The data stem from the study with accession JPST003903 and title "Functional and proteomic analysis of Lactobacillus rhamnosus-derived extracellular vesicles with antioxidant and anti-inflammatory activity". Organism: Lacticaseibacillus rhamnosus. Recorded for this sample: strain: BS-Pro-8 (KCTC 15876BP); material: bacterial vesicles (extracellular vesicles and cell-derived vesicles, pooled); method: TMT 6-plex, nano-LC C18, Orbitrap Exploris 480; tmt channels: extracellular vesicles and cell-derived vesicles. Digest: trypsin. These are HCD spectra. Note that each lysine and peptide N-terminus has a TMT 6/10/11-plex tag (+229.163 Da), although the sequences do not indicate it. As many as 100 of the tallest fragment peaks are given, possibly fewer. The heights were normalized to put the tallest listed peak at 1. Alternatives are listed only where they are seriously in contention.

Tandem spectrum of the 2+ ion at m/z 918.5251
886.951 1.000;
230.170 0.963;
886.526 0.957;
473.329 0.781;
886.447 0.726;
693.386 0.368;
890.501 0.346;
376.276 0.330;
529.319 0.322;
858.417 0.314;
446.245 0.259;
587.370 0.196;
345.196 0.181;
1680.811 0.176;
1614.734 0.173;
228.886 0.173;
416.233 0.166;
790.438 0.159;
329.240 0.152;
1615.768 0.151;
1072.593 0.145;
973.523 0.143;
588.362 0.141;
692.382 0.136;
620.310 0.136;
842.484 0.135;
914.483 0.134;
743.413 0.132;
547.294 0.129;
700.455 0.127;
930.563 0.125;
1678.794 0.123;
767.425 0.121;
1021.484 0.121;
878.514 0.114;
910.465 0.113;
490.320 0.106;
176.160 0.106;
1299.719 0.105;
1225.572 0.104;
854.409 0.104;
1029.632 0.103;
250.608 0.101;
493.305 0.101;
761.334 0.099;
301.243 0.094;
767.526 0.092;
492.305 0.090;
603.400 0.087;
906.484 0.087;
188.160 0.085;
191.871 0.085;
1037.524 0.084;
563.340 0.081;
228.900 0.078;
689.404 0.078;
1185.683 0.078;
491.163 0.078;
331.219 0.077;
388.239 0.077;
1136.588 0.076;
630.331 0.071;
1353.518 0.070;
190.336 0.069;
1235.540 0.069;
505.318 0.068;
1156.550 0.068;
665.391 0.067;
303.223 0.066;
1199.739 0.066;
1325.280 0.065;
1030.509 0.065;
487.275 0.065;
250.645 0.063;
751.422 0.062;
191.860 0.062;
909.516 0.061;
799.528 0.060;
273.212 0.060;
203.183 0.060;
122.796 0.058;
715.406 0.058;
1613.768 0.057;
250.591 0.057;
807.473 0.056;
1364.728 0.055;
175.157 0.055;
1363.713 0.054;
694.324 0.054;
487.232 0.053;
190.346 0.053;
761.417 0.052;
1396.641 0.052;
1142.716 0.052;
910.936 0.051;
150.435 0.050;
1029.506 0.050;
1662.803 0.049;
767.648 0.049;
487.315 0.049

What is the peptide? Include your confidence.
TDTM(+15.99)IVMVLNPK
Chance of being right: 99%

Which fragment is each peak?
y(1) +K = 376.28; y(2) +P = 473.33; y(3) +N = 587.37; y(4) +L = 700.46; y(5) +V = 799.53; y(6) +M = 930.56; y(7) +V = 1029.63; y(8) +I = 1142.72; b(1) +T = 331.22; b(2) +D = 446.25; b(3) +T = 547.29; b(4) +M(+15.99) = 694.32; b(6) +IV = 906.48; b(7) +M = 1037.52; b(8) +V = 1136.59; b(10) +LN = 1363.71; b(4)-CH4SO = 630.33; b(5)-CH4SO = 743.41; b(6)-CH4SO = 842.48; b(7)-CH4SO = 973.52; b(8)-CH4SO = 1072.59; b(9)-CH4SO = 1185.68; b(10)-CH4SO = 1299.72; a(1) = 303.22; prec-CH4SO++ = 886.53; prec-H2O++ = 909.52; whole tag = 230.17; b(10) isotope = 1364.73

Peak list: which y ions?
y1, y2, y3, y4, y5, y6, y7 and y8.

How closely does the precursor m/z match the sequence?
Theoretical m/z = 918.5224, thus error = +3.0 ppm.